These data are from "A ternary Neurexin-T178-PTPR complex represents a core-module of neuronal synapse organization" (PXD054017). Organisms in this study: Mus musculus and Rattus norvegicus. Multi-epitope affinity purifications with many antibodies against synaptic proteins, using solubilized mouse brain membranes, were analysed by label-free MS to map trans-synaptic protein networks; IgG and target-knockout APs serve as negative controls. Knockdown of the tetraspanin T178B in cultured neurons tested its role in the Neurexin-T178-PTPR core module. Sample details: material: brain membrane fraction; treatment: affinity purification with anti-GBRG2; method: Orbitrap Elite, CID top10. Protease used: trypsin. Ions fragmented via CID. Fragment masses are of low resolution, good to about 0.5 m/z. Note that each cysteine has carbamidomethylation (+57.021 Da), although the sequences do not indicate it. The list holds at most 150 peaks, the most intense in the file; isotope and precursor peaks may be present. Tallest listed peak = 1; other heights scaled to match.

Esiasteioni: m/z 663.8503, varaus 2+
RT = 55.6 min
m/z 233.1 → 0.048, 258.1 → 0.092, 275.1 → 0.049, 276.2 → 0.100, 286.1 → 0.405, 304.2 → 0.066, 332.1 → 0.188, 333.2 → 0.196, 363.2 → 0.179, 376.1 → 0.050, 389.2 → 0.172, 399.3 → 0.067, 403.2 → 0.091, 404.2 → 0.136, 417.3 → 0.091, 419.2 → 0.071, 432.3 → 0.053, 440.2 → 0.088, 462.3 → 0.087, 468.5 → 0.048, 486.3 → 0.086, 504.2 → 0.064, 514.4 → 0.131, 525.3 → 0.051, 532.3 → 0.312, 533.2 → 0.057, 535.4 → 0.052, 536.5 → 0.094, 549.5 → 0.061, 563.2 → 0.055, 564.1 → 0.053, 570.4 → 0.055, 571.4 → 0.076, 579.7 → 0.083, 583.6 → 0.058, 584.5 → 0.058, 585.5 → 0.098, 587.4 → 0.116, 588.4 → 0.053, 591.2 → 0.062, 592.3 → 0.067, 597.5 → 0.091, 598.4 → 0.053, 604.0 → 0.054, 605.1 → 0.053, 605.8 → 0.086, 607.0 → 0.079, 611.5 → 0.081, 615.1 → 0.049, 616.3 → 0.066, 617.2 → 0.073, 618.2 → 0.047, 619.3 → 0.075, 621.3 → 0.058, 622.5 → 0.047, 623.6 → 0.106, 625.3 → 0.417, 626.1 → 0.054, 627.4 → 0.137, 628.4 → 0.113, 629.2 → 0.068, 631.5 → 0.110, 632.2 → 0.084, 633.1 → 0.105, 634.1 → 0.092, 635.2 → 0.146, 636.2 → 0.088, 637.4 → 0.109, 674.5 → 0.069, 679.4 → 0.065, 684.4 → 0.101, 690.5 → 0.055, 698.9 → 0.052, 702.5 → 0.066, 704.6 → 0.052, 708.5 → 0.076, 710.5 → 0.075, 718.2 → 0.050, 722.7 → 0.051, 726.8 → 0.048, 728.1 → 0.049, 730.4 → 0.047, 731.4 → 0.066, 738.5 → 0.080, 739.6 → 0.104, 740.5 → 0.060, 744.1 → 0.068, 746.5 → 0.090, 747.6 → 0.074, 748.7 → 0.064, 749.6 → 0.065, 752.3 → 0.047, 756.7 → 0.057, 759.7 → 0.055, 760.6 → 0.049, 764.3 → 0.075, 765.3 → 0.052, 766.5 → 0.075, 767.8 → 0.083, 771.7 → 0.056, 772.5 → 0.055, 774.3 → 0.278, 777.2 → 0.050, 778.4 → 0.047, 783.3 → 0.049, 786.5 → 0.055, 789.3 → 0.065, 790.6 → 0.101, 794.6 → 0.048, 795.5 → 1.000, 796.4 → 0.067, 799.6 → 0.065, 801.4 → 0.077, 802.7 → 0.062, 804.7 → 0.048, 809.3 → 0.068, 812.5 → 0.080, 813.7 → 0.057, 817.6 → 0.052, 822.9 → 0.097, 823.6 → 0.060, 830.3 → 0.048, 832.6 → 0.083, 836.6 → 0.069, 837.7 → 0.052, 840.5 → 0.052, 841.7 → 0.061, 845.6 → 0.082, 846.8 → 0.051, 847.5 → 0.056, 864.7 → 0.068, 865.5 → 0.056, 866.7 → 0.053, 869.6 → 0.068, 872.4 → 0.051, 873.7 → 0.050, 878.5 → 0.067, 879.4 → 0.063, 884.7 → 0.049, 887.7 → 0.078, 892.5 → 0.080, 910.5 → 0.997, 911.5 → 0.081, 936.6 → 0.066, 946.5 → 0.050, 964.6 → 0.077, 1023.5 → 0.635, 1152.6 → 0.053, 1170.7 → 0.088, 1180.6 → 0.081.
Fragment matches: y7 795.5, y8 910.5, y9 1023.5, y5 625.3, b2-H2O 286.1, b4 532.3, y3 363.2, a3 389.2, b4-H2O 514.4, b6-H2O 684.4, y2 or a2 276.2, y2-H2O 258.1, b3 417.3, y10 1170.7, y4 462.3, y8 iso1 911.5, b10 1180.6, y8-H2O 892.5, y6 738.5, b8 964.6, b3-H2O 399.3, y7 iso1 796.4, b2 304.2, a4 504.2, b4 iso1 533.2, b7-H2O 847.5, y5 iso1 626.1, b8-H2O 946.5
Candidate peptides:
#1 (+27.99)-KFLDGIYVSEK: leaning, 80%
#2 K(+27.99)FLDGIYVSEK: doubtful, 10%
The doubt is over which residue is modified.
Observed mass: 1325.686 Da